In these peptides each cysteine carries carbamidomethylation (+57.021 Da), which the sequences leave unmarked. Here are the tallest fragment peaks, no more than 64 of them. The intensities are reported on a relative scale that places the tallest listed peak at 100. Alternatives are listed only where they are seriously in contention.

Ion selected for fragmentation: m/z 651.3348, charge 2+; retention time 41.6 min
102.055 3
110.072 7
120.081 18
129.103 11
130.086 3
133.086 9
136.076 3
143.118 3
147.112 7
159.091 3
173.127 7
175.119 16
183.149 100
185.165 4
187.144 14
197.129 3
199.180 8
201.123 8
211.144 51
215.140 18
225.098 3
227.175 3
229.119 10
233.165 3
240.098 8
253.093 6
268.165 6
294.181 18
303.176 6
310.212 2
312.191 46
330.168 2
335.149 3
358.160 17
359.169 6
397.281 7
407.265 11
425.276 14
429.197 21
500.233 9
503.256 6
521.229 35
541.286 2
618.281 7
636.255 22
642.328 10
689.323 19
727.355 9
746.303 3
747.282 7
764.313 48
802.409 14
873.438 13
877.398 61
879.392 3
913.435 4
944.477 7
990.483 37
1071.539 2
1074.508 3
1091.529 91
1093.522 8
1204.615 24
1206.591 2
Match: PLTLLQDWCR
Certainty: 0.99
Modified residues: only the fixed ones | Formula: C58H92N16O16S | Monoisotopic mass: 1300.6598 Da | Precursor mass error: -3.6 ppm | Explained intensity: 70% | Cleavages seen: 9 of 9 | Neutral mass: 1300.655 Da
Fragment ions:
102.055 3 ?
110.072 7 ?
120.081 18 ?
129.103 11 ?
130.086 3 ?
133.086 9 ?
136.076 3 ?
143.118 3 ?
147.112 7 ?
159.091 3 immonium W
173.127 7 ?
175.119 16 y1
183.149 100 a2
185.165 4 ?
187.144 14 int(LT-CO)
197.129 3 int(LT-H2O)
199.180 8 int(LL-CO)
201.123 8 ?
211.144 51 b2
215.140 18 int(LT)
225.098 3 ?
227.175 3 int(LL)
229.119 10 ?
233.165 3 ?
240.098 8 ?
253.093 6 ?
268.165 6 ?
294.181 18 b3-H2O
303.176 6 ?
310.212 2 ?
312.191 46 b3
330.168 2 ?
335.149 3 y2
358.160 17 ?
359.169 6 ?
397.281 7 a4
407.265 11 b4-H2O
425.276 14 b4
429.197 21 ?
500.233 9 ?
503.256 6 ?
521.229 35 y3
541.286 2 ?
618.281 7 ?
636.255 22 y4
642.328 10 precursor-H2O^2
689.323 19 ?
727.355 9 ?
746.303 3 y5-H2O
747.282 7 y5-NH3
764.313 48 y5
802.409 14 ?
873.438 13 ?
877.398 61 y6
879.392 3 ?
913.435 4 ?
944.477 7 ?
990.483 37 y7
1071.539 2 ?
1074.508 3 y8-NH3
1091.529 91 y8
1093.522 8 ?
1204.615 24 y9
1206.591 2 ?

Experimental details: Sample source (organism): Homo sapiens. The sample: run type: fraction series; strain: Hep3B; material: cells; health: hepatocellular carcinoma; method: Q Exactive, data-dependent LC-MS/MS; fraction: fraction 19. Fragmentation method: HCD.